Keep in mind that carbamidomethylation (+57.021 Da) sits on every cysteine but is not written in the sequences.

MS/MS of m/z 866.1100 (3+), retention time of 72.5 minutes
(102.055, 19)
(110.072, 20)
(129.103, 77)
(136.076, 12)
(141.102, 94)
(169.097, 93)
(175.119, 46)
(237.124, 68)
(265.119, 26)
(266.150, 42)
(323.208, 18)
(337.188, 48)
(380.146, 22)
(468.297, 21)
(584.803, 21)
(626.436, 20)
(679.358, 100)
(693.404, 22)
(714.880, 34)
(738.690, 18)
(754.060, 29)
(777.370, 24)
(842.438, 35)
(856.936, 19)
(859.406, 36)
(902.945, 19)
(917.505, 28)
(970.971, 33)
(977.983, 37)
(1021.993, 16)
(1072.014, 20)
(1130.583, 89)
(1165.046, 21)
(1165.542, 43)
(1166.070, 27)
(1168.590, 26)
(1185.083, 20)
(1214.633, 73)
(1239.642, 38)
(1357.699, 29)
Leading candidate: APPAPPKPEPGEAPGASQCMPLKLR, 0.90
Calculated monoisotopic mass: 2595.3301 Da | Precursor mass error: -8.5 ppm | Species: Homo sapiens | Order not shown by the fragments: P5-E12, P14-Q18, C19-M20, P21-L24
Assigned peaks:
102.06	immonium E
141.10	a2
169.10	b2
175.12	y1
266.15	b3
323.21	int. PPK
337.19	b4
584.80	b12++
626.44	y5
679.36	y12++
714.88	y13++
842.44	y24+++
917.51	y7
1130.58	y21++
1168.59	b12
1214.63	y23++
1239.64	b13
1357.70	y12

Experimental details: Material from Homo sapiens was analysed. Sample conditions: strain: K562; material: cytoplasmic fraction; extract: total protein; method: nanoLC-MS/MS Q Exactive Plus, data-dependent. Enzyme: trypsin. Fragmentation technique: HCD.